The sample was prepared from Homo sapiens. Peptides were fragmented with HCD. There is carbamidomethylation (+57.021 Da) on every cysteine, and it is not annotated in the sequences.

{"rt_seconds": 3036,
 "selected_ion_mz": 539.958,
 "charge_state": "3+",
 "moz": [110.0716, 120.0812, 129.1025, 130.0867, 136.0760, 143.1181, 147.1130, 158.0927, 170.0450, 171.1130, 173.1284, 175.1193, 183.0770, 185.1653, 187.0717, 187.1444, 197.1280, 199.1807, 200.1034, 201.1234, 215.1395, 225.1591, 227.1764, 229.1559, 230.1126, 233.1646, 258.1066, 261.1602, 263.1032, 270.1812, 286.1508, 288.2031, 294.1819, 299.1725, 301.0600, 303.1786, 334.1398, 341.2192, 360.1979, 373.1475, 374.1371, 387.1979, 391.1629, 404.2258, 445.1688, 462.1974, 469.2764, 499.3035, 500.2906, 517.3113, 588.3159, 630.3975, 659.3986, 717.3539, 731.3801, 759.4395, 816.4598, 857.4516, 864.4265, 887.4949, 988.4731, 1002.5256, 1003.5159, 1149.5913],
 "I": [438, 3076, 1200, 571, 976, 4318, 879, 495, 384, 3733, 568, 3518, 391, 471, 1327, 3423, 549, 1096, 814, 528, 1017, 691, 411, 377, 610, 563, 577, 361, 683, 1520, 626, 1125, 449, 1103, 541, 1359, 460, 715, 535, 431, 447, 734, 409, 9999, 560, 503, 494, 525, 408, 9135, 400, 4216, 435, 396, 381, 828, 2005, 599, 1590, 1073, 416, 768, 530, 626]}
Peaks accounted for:
- y(1) +R, 175.1193
- y(2) +Q, 303.1786
- y(3) +T, 404.2258
- y(4) +I, 517.3113
- y(5) +L, 630.3975
- y(6) +E, 759.4395
- y(7) +G, 816.4598
- y(8) +A, 887.4949
- y(9) +D, 1002.5256
- y(10) +F, 1149.5913
- b(6), 731.3801
- y(1)-17, 158.0927
- y(2)-17, 286.1508
- y(3)-17, 387.1979
- y(4)-18, 499.3035
- internal VA-28, 143.1181
- internal VA, 171.1130
- internal DA, 187.0717
- internal IT-28, 187.1444
- internal IT-18, 197.1280
- internal LI-28, 199.1807
- internal IT, 215.1395
- internal LI, 227.1764
- internal TQ, 230.1126
- internal AGE, 258.1066
- internal FD, 263.1032
- internal FDA, 334.1398
- internal FDAG, 391.1629
- Imm-F, 120.0812
Call: (+43.01)-VVARFDAGELITQR - 90%
Mods: carbamylation on the N-terminus
Backbone bonds with an ion: 10 of 13
Source protein: Prohibitin 1 (PHB1, P35232)
Organism: Homo sapiens
Neutral mass: 1616.852 Da